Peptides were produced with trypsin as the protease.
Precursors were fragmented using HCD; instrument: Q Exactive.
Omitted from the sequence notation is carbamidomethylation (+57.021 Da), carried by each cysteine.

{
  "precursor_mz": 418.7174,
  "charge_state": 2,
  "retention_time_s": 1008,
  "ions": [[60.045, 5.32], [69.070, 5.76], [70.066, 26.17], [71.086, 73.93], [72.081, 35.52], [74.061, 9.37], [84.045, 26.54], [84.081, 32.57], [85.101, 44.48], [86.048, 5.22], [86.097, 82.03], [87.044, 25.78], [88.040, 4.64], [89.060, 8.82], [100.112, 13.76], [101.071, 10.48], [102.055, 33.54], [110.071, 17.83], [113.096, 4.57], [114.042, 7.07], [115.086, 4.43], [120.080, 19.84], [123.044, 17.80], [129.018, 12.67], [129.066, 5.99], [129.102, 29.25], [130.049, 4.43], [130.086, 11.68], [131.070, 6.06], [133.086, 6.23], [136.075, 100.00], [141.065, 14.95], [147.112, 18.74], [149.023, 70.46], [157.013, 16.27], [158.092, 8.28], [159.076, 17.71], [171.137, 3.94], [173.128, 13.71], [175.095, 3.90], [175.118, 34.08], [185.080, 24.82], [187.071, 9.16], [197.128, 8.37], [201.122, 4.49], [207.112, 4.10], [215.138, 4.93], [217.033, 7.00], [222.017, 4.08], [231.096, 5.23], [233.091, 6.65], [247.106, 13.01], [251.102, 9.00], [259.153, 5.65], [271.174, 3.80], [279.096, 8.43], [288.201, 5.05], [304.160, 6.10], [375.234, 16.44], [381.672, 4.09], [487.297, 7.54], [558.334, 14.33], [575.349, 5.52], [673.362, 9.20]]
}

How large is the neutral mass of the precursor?
By the relation M = (m/z − 1.00728) × 2, M is 835.420 Da.

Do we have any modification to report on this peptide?
No modification to report.

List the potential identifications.
YDAAQLR [very strong, 99%]

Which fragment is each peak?
immonium Y = 136.075; immonium L/I = 86.097; y1 = 175.118; immonium Q-NH3 = 84.045; y5 = 558.334; immonium Q = 101.071; y6 = 673.362; a2 = 251.102; b2 = 279.096; y1-NH3 = 158.092; y4 = 487.297; y2 = 288.201; immonium D = 88.040; y2-NH3 = 271.174

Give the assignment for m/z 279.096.
What appears at m/z 279.096 is b2, namely the first 2 residues (YD), charge 1+.

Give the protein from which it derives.
von Willebrand factor (VWF, P04275), residues 1831 to 1837.